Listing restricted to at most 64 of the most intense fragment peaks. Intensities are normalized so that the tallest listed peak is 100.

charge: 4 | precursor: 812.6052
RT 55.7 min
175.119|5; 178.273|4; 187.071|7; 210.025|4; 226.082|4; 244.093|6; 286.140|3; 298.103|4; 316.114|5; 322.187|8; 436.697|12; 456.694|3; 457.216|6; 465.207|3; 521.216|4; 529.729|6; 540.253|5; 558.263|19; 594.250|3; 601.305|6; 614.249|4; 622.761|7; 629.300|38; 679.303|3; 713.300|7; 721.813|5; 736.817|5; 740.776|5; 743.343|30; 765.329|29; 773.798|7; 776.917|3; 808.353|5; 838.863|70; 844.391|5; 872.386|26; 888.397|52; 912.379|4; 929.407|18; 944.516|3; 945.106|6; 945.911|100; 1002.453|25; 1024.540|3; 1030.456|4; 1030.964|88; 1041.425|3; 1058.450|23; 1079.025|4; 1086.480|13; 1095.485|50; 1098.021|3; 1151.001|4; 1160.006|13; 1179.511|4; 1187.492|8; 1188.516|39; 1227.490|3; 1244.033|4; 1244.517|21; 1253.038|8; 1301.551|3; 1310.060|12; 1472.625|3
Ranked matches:
#1 REGNTANEGEEGLDVFSW[+31.9898]TEEEEREFR	fair
Measured neutral mass: 3246.392 Da
Fragment ions:
ion	m/z
y14^2	945.911
y16^2	1030.964
y12^2	838.863
y13^2	888.397
y17^2	1095.485
y19^2	1188.516
b6	629.300
b7	743.343
y11^2	765.329
b8	872.386
y15^2	1002.453
b10	1058.450
b12	1244.517
b5	558.263
b9	929.407
y18^2	1160.006
y17-H2O^2	1086.480
y21^2	1310.060
b8^2	436.697
y20^2	1253.038
b11	1187.492
y2	322.187
y10-NH3^2	713.300
EG internal	187.071
b12^2	622.761
NE internal	244.093
a6	601.305
b4	457.216
b10^2	529.729
y10^2	721.813
parent-NH3^4	808.353
y1	175.119
b5-H2O	540.253
a8	844.391
b14^2	736.817
EGE internal	316.114
EGE-H2O internal	298.103
y19-H2O^2	1179.511
NE-H2O internal	226.082
b10-NH3^2	521.216
a10	1030.456
b12-NH3^2	614.249
b9-NH3	912.379
y20-H2O^2	1244.033
y18-H2O^2	1151.001
b11^2	594.250
b14	1472.625
b10-NH3	1041.425
b9-NH3^2	456.694
b12-NH3	1227.490
b13^2	679.303
y21-NH3^2	1301.551
b9^2	465.207
GLD internal	286.140

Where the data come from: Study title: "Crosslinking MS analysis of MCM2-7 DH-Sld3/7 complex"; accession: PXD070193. Sampled organism(s): Saccharomyces cerevisiae. Crosslinking mass spectrometry was used to check the 3D organisation of the phosphorylated MCM2-7 double hexamer bound to Sld3-Sld7, especially the flexible Sld3/7 regions, in support of cryo-EM models. A single BS3-crosslinked preparation was digested and fractionated by size exclusion chromatography, and each fraction was analysed by LC-MS/MS, with some fractions injected twice. Experimental condition: run type: fraction series; material: purified MCM2-7 double hexamer-Sld3/Sld7 protein complex; treatment: BS3 crosslinking; dose: 5 mM BS3; extract: tryptic peptides, size exclusion enriched crosslinked peptides; fraction: SEC fraction 8. Proteins were proteolysed with trypsin. The spectra were recorded on Orbitrap Fusion Lumos.